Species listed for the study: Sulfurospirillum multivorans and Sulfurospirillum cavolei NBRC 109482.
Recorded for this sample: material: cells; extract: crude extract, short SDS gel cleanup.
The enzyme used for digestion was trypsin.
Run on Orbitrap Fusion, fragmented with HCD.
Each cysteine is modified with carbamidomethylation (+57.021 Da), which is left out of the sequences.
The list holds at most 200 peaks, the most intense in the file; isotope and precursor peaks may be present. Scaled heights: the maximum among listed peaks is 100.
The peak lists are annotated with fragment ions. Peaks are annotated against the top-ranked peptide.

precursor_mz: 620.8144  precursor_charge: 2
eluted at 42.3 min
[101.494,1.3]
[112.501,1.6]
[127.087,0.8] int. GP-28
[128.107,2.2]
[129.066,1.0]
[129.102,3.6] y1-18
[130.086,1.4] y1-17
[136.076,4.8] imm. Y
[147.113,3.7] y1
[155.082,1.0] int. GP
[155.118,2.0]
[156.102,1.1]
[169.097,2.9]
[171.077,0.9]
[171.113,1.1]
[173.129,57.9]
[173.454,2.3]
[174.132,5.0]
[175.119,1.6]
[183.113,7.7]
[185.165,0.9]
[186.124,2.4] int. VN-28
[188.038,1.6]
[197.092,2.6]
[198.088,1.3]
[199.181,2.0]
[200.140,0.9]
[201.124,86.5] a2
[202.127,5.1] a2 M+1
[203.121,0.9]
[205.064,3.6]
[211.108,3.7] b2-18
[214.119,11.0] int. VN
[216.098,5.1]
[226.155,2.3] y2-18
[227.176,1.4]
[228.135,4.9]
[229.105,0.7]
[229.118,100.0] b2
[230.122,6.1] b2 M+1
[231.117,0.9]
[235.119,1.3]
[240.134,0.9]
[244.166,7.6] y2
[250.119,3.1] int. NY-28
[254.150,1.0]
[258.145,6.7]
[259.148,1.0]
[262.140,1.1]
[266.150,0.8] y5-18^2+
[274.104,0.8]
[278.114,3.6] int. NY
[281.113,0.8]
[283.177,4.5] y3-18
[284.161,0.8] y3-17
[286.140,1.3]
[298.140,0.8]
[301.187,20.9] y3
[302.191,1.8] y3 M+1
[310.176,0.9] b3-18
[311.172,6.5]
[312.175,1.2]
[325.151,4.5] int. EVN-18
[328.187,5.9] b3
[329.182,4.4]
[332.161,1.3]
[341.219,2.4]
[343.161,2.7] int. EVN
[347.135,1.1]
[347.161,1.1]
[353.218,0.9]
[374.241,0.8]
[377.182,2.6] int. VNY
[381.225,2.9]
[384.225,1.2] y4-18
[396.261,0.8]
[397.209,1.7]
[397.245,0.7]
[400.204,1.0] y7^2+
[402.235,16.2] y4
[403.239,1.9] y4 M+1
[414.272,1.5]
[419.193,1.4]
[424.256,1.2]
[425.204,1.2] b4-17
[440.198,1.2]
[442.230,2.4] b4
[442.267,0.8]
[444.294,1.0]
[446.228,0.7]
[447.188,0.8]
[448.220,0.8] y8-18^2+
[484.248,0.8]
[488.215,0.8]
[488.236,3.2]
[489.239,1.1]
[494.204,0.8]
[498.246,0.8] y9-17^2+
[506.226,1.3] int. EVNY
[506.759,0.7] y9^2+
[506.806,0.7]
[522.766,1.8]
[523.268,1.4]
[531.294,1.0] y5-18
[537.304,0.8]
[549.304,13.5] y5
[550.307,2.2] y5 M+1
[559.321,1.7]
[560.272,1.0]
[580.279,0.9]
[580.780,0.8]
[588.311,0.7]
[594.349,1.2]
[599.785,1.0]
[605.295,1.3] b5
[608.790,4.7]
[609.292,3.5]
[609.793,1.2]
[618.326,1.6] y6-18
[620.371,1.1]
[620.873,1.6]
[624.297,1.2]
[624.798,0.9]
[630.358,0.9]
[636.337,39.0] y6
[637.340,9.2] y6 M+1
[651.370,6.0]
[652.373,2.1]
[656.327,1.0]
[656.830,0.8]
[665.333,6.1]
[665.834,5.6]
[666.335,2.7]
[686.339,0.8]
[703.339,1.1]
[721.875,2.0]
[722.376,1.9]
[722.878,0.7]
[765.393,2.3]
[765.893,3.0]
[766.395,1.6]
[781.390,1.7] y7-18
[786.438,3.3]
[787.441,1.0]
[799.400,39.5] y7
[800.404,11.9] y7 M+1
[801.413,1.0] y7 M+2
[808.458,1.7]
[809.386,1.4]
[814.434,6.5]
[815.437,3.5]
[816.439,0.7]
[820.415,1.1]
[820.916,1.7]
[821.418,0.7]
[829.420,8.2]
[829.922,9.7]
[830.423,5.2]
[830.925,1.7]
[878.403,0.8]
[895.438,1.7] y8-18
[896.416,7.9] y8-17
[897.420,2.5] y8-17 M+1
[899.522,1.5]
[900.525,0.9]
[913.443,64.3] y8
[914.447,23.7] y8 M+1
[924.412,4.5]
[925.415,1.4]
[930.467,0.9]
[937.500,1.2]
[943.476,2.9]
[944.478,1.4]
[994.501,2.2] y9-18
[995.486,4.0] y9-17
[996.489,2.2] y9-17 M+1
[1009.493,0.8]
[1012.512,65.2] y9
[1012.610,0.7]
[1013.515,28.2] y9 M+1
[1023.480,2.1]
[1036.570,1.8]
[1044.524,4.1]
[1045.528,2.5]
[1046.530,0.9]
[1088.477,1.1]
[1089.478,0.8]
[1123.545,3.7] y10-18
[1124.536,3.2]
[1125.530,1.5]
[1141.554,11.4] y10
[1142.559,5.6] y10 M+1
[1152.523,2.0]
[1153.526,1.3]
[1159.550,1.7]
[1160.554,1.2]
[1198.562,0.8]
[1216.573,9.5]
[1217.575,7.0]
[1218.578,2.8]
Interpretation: VEVNYSFTGPK (high, 99%)
Elemental formula: C57H85N13O18
Monoisotopic mass: 1239.6136 Da
Bonds covered: 10 of 10
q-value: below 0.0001
Source protein: DNA-directed RNA polymerase subunit alpha (rpoA, A0AA86AP40)
Organism: Sulfurospirillum multivorans
Measured neutral mass: 1239.614 Da